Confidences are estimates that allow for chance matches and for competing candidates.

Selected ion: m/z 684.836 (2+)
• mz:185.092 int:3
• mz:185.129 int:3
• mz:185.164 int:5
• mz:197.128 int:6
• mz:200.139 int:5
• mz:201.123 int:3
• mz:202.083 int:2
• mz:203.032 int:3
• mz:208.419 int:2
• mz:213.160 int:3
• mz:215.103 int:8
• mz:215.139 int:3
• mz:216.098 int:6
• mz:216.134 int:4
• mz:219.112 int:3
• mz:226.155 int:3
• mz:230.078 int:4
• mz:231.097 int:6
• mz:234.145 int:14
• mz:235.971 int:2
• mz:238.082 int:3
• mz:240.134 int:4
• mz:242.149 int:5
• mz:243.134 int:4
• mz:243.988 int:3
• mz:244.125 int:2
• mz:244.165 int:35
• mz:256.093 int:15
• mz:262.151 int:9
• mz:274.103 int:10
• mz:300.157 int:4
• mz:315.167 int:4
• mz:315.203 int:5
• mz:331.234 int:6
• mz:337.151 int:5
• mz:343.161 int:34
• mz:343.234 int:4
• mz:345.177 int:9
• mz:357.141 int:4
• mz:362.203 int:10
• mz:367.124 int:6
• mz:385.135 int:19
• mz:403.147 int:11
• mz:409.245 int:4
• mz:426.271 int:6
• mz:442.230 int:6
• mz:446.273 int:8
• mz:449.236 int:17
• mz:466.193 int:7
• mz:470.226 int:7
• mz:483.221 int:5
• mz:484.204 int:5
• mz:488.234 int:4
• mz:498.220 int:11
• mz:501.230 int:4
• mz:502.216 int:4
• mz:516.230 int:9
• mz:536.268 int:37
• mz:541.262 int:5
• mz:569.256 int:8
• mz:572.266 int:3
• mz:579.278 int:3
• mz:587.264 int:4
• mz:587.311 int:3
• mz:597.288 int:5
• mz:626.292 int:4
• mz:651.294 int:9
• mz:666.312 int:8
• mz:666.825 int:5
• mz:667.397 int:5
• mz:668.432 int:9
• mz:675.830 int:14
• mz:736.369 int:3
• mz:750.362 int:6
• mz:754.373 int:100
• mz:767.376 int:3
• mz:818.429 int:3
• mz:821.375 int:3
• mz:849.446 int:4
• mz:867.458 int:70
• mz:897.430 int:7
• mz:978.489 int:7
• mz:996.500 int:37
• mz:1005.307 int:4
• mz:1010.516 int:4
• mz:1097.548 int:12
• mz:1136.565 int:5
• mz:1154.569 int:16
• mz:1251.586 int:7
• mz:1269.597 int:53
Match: QTELFVTDNSSK
Confidence: 85%
Close rivals: none
Formula: C58H93N15O23 | Monoisotopic mass: 1367.6569 Da | Backbone bonds with an ion: 5 of 11 | Protein match: Protein SKG3 (SKG3, Q06315) | Observed mass: 1367.657 Da | Order not fixed by the main ion series: Q1-E3, T7-S10, S11-K12
Assigned peaks:
* 234.145 = y2 +SK
* 651.294 = y6
* 750.362 = y7 +V
* 897.430 = y8 +F
* 1010.516 = y9 +L
* 216.134 = y2-H2O
* 675.830 = precursor-H2O++

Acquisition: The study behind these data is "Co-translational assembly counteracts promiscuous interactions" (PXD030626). Species sampled: Saccharomyces cerevisiae. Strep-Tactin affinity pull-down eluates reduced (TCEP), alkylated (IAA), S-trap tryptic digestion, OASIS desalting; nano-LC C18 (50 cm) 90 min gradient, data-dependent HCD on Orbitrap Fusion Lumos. Conditions of this sample: material: affinity pull-down eluate. Protease for the digest: trypsin. Data acquired on Orbitrap Fusion Lumos. Peaks come from MaxQuant's processed lists, in which most multiply charged fragments are given as 1+.